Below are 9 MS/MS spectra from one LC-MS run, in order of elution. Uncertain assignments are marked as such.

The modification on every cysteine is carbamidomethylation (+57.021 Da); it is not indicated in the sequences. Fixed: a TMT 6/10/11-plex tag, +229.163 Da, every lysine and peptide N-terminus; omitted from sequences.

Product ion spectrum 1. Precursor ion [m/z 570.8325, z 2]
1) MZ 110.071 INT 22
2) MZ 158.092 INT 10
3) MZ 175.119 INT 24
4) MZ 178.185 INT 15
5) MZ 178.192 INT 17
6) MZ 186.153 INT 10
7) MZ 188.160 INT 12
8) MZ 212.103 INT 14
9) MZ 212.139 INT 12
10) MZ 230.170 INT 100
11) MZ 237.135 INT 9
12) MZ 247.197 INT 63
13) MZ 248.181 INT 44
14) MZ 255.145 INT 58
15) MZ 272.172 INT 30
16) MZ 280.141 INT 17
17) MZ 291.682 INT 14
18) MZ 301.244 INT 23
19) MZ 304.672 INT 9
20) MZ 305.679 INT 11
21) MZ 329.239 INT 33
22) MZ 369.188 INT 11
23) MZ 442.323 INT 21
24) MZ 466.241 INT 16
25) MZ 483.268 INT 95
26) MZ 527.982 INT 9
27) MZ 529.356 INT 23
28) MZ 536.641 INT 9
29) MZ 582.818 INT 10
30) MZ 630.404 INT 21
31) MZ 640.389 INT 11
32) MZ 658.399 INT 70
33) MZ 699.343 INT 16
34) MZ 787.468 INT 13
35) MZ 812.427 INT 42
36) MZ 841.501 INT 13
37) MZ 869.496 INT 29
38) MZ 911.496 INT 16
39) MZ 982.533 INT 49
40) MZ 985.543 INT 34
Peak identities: 175.119 y1+ | 272.172 y2+ | 483.268 y4+ | 699.343 y6+ | 812.427 y7+ | 329.239 b1+ | 442.323 b2+ | 529.356 b3+ | 658.399 b4+ | 869.496 b6+ | 158.092 y1-NH3+ | 255.145 y2-NH3+ | 369.188 y3-NH3+ | 466.241 y4-NH3+ | 640.389 b4-H2O+ | 301.244 a1+ | 630.404 a4+ | 841.501 a6+ | 212.103 int(PN) | 230.170 cleaved tag
Possible sequences:
- VLSEPNPR	99%
Chemical formula: C47[13C]4H86N13[15N]O15
Error: +0.2 ppm

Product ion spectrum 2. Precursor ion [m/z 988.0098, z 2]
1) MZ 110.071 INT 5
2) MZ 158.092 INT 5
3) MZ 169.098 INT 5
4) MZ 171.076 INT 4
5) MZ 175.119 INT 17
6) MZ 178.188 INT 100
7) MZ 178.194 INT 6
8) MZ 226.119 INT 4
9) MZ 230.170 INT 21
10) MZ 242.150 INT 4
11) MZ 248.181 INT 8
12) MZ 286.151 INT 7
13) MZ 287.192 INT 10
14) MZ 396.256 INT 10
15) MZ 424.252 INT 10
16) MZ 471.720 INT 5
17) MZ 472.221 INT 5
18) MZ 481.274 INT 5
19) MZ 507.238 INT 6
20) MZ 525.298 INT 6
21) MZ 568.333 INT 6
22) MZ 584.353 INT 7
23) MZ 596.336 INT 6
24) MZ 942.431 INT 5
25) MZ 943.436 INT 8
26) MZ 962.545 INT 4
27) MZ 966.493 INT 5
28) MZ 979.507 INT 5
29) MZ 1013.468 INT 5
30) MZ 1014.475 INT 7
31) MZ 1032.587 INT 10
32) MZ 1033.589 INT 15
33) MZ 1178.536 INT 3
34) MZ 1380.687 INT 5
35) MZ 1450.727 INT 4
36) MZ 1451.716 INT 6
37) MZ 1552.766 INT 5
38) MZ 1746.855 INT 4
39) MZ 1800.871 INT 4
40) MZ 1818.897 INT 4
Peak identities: 175.119 y1+ | 584.353 y5+ | 481.274 y8++ | 1032.587 y9+ | 287.192 b1+ | 424.252 b2+ | 525.298 b3+ | 596.336 b4+ | 942.431 b7+ | 1013.468 b8+ | 507.238 b8++ | 158.092 y1-NH3+ | 286.151 y2-NH3+ | 396.256 a2+ | 110.071 Imm-H | 230.170 cleaved tag | 943.436 b7+ isotope | 1014.475 b8+ isotope | 1033.589 y9+ isotope
Possible sequences:
- GHTACADAYLTPAIQR as its M+1 isotope	99%
Chemical formula: C82[13C]4H137N24[15N]O26S

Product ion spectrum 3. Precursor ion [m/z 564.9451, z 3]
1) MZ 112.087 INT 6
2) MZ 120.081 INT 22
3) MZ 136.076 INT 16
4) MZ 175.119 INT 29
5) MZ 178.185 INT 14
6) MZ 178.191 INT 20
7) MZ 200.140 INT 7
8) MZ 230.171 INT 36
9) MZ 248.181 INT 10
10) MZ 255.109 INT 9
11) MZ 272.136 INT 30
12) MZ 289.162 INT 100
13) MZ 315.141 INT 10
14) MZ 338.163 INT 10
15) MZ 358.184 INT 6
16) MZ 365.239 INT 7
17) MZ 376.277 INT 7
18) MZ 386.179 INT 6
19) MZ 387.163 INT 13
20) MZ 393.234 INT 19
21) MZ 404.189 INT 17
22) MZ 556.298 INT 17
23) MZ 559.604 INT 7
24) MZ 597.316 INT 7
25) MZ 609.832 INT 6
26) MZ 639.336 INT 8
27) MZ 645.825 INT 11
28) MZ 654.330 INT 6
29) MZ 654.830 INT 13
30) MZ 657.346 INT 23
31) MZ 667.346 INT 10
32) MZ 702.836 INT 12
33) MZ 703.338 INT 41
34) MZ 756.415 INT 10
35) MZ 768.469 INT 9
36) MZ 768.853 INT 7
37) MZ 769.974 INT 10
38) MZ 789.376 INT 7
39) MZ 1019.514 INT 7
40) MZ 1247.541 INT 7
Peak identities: 175.119 y1+ | 289.162 y2+ | 404.189 y3+ | 338.163 y5++ | 393.234 b1+ | 556.298 b2+ | 657.346 b3+ | 756.415 b4+ | 702.836 b9++ | 272.136 y2-NH3+ | 386.179 y3-H2O+ | 387.163 y3-NH3+ | 639.336 b3-H2O+ | 365.239 a1+ | 112.087 Imm-R-NH3 | 120.081 Imm-F | 136.076 Imm-Y | 230.171 cleaved tag
Possible sequences:
- YYTVFDRDN[Deamidated]NR	99%
Chemical formula: C72[13C]4H110N19[15N]O24
Error: +1.7 ppm

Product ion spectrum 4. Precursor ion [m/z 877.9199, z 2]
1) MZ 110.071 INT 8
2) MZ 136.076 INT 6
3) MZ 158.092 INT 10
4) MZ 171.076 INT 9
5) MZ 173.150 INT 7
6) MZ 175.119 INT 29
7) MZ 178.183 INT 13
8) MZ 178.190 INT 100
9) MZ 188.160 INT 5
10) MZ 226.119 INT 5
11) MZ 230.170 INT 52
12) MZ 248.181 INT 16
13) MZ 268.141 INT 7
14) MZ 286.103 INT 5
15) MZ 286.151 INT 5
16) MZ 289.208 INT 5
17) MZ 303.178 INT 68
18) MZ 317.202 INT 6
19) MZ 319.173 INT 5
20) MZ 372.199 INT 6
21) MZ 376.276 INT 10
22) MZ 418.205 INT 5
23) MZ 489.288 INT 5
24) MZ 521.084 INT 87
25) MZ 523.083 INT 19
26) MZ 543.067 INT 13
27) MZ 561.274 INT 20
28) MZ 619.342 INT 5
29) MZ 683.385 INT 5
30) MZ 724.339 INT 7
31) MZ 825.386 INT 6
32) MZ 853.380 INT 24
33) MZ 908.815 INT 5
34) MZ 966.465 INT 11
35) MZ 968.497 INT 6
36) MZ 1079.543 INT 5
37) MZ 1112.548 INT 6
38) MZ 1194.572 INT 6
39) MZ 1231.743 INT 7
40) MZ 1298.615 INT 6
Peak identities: 175.119 y1+ | 303.178 y3+ | 418.205 y4+ | 317.202 b1+ | 561.274 b3+ | 724.339 b4+ | 853.380 b5+ | 966.465 b6+ | 1079.543 b7+ | 158.092 y1-NH3+ | 286.151 y3-NH3+ | 289.208 a1+ | 825.386 a5+ | 136.076 Imm-Y | 230.170 cleaved tag
Possible sequences:
- SEDYELLCPN[Deamidated]GAR as its M+1 isotope	90%
Chemical formula: C71[13C]4H117N18[15N]O27S

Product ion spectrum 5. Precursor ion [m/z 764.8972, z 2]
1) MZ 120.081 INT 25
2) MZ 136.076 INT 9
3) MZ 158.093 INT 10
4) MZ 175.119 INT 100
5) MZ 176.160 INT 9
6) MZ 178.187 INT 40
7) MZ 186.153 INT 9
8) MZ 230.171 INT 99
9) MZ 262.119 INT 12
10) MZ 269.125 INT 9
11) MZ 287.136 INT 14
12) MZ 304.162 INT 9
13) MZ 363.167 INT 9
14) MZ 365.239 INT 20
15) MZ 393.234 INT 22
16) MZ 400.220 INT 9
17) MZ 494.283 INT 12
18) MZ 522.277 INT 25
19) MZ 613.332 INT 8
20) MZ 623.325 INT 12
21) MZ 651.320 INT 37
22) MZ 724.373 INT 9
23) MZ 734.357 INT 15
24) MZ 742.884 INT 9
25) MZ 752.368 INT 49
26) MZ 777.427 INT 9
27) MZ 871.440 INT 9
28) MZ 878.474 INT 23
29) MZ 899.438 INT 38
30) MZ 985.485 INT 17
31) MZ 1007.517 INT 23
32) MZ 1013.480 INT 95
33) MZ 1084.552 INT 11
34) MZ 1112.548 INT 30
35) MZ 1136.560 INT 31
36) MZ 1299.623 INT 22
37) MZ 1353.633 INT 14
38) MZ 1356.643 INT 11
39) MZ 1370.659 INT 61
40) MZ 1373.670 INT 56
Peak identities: 175.119 y1+ | 304.162 y2+ | 777.427 y6+ | 878.474 y7+ | 1007.517 y8+ | 1136.560 y9+ | 393.234 b1+ | 522.277 b2+ | 651.320 b3+ | 752.368 b4+ | 899.438 b5+ | 1013.480 b6+ | 1112.548 b7+ | 158.093 y1-NH3+ | 287.136 y2-NH3+ | 400.220 y3-NH3+ | 613.332 y5-NH3+ | 734.357 b4-H2O+ | 365.239 a1+ | 494.283 a2+ | 623.325 a3+ | 724.373 a4+ | 871.440 a5+ | 985.485 a6+ | 1084.552 a7+ | 262.119 int(FN) | 363.167 int(TFN) | 120.081 Imm-F | 136.076 Imm-Y | 230.171 cleaved tag
Possible sequences:
- YQ[Deamidated]ETFNVIER	99%
Chemical formula: C66[13C]4H106N15[15N]O22
Error: +1.7 ppm

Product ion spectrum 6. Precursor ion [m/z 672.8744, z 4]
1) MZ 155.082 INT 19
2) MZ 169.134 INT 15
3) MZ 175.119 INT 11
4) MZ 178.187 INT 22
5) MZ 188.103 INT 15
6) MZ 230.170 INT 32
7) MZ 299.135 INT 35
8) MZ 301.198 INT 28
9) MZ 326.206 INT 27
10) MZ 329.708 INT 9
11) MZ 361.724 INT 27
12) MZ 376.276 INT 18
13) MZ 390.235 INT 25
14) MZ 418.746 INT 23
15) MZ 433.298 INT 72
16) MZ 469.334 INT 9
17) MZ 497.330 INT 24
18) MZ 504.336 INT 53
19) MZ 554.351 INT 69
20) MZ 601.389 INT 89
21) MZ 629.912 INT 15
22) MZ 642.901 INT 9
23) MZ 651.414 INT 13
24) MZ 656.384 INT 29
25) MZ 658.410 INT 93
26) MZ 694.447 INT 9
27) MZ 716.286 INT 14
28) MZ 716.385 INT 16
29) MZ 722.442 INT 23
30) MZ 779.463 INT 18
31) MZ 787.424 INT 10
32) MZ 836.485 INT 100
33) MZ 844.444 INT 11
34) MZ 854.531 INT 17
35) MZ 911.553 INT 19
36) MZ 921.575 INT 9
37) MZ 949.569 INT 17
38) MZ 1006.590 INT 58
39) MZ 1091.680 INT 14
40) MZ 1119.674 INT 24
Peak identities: 376.276 y1+ | 433.298 y2+ | 504.336 y3+ | 601.389 y4+ | 301.198 y4++ | 658.410 y5+ | 329.708 y5++ | 854.531 y7+ | 911.553 y8+ | 497.330 b3+ | 554.351 b4+ | 722.442 b6+ | 779.463 b7+ | 836.485 b8+ | 949.569 b9+ | 1006.590 b10+ | 1119.674 b11+ | 469.334 a3+ | 694.447 a6+ | 921.575 a9+ | 1091.680 a11+ | 155.082 int(GP) | 299.135 int(P[Oxidation]GQ) | 230.170 cleaved tag
Possible sequences:
- GPLGPAGGIGLP[Oxidation]GQSGSEGPVGPAGK	65%

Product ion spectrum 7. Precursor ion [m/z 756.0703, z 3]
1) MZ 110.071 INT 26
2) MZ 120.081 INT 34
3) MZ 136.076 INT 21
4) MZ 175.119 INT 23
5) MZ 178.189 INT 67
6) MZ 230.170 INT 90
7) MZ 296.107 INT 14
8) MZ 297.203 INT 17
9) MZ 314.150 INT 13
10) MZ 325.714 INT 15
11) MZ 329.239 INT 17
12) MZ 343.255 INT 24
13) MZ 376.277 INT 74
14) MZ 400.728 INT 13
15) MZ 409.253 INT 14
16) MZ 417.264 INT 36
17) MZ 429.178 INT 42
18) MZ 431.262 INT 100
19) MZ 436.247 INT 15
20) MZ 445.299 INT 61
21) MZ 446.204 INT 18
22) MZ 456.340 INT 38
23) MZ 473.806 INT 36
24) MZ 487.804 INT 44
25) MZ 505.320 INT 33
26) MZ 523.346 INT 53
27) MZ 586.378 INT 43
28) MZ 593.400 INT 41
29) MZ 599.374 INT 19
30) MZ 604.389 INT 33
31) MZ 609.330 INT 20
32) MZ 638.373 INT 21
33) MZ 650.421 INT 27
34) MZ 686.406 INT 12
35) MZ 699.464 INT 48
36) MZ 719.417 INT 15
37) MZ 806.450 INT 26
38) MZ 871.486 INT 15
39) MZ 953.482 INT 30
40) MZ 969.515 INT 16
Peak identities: 376.277 y1+ | 505.320 y2+ | 604.389 y3+ | 719.417 y4+ | 806.450 y5+ | 969.515 y6+ | 343.255 b1+ | 456.340 b2+ | 593.400 b3+ | 297.203 b3++ | 650.421 b4+ | 325.714 b4++ | 431.262 b6++ | 487.804 b7++ | 586.378 y3-H2O+ | 953.482 y14-H2O++ | 110.071 Imm-H | 136.076 Imm-Y | 230.170 cleaved tag
Possible sequences:
- LIHGPNLYCYSDVEK	99%
Chemical formula: C97[13C]8H162N22[15N]2O29S
Error: +0.9 ppm

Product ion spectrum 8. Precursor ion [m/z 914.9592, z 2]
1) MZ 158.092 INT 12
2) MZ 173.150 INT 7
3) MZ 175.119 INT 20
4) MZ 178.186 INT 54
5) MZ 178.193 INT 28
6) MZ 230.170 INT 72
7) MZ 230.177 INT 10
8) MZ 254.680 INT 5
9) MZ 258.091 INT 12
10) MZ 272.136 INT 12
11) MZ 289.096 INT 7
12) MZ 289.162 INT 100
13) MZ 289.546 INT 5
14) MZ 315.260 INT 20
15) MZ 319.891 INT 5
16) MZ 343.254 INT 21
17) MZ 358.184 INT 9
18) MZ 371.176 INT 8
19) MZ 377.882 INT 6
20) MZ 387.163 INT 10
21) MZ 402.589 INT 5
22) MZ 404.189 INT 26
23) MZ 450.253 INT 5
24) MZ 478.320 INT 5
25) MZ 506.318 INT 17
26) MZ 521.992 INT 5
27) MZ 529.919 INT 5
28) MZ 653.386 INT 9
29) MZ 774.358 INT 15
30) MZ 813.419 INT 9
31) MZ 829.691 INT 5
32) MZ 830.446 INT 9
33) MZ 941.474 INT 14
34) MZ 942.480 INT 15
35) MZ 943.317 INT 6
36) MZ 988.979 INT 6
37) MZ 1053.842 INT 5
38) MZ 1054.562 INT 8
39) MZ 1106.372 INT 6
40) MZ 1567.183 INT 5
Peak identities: 175.119 y1+ | 289.162 y3+ | 404.189 y4+ | 774.358 y7+ | 343.254 b1+ | 506.318 b2+ | 653.386 b3+ | 813.419 b4+ | 941.474 b5+ | 1054.562 b6+ | 158.092 y1-NH3+ | 272.136 y3-NH3+ | 387.163 y4-NH3+ | 315.260 a1+ | 478.320 a2+ | 258.091 int(PC) | 289.096 int(CQ) | 371.176 int(IPC) | 230.170 cleaved tag | 942.480 b5+ isotope
Possible sequences:
- IYFCQIPCLN[Deamidated]GGR as its M+1 isotope	90%
Chemical formula: C78[13C]4H127N20[15N]O22S2

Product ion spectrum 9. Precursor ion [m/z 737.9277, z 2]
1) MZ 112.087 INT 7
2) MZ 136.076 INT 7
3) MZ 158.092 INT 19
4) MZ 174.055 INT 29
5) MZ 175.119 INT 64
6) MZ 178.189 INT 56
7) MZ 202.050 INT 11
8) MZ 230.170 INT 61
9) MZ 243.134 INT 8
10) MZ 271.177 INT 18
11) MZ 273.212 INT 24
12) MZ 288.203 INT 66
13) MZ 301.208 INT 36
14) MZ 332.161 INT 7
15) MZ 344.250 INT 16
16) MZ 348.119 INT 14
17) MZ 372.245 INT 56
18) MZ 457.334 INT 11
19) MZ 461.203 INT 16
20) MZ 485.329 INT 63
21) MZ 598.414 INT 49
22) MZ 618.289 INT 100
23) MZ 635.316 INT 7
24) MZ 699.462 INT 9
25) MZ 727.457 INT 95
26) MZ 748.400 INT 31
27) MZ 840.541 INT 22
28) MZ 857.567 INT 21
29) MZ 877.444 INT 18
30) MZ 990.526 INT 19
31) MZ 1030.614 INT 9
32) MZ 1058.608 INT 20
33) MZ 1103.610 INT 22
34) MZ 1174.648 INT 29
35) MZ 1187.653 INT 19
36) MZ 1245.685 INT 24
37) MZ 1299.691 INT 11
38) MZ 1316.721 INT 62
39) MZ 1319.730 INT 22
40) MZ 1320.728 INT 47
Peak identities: 175.119 y1+ | 288.203 y2+ | 635.316 y4+ | 748.400 y5+ | 877.444 y6+ | 990.526 y7+ | 1103.610 y8+ | 1174.648 y9+ | 301.208 b1+ | 372.245 b2+ | 485.329 b3+ | 598.414 b4+ | 727.457 b5+ | 840.541 b6+ | 1058.608 b7+ | 1187.653 b8+ | 158.092 y1-NH3+ | 271.177 y2-NH3+ | 618.289 y4-NH3+ | 273.212 a1+ | 344.250 a2+ | 457.334 a3+ | 699.462 a5+ | 1030.614 a7+ | 243.134 int(LE) | 332.161 int(LW[Dioxidation]) | 348.119 int(W[Dioxidation]E) | 461.203 int(ELW[Dioxidation]) | 112.087 Imm-R-NH3 | 230.170 cleaved tag
Possible sequences:
- AALLELW[Dioxidation]ELR	90%
Chemical formula: C65[13C]4H112N15[15N]O19
Error: +1.0 ppm

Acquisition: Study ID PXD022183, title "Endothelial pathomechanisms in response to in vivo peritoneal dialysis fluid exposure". The sample comes from Homo sapiens. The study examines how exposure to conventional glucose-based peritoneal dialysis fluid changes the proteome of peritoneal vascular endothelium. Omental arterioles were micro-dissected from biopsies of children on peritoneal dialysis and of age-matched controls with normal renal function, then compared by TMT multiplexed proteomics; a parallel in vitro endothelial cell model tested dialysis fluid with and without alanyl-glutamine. Enzyme: trypsin. Instrument = Q Exactive; fragmentation = HCD.